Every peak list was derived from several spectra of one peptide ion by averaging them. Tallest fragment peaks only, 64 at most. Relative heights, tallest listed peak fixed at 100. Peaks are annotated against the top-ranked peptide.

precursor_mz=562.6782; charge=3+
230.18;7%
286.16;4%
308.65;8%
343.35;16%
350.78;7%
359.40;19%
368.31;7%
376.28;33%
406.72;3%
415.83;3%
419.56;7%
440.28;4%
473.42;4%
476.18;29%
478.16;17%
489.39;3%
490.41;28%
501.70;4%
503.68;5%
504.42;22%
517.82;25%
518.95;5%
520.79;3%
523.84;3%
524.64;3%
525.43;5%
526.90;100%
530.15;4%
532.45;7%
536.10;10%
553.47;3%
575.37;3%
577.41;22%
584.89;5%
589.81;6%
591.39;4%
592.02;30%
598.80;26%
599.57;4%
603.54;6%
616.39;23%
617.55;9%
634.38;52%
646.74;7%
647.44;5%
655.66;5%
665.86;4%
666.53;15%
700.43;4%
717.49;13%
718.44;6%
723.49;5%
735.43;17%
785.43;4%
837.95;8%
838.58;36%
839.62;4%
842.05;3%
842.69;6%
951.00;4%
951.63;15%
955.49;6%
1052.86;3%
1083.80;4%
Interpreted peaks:
| m/z | ion |
|---|---|
| 376.28 | y1 +K(tmt) |
| 490.41 | y2 +N |
| 577.41 | y3 +S |
| 634.38 | y4 +G |
| 735.43 | y5 +T |
| 368.31 | y5^2 |
| 343.35 | b1 +(tmt)-I |
| 440.28 | b2 +P |
| 553.47 | b3 +I |
| 666.53 | b4 +I |
| 723.49 | b5 +G |
| 838.58 | b6 +D |
| 951.63 | b7 +L |
| 476.18 | b7^2 |
| 526.90 | b8^2 +T |
| 598.80 | b10^2 +GS |
| 616.39 | y4-H2O |
| 717.49 | y5-H2O |
| 517.82 | b8-H2O^2 |
| 525.43 | a3 |
| 617.55 | y4-H2O+i |
| 839.62 | b6+i |
Proposed peptides:
1. (tmt)-IPIIGDLTGSNK(tmt) [0.99]
Modified residues: a TMT 6/10/11-plex tag on the N-terminus and a TMT 6/10/11-plex tag on K12 | Chemical formula: C70[13C]8H134N16[15N]2O22 | Theoretical neutral mass: 1685.0129 Da | Matched intensity: 64% | Residues the ladder does not order: none

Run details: Derived from Zea mays. Frag. method: CID. Fragment masses are of low resolution, good to about 0.5 m/z.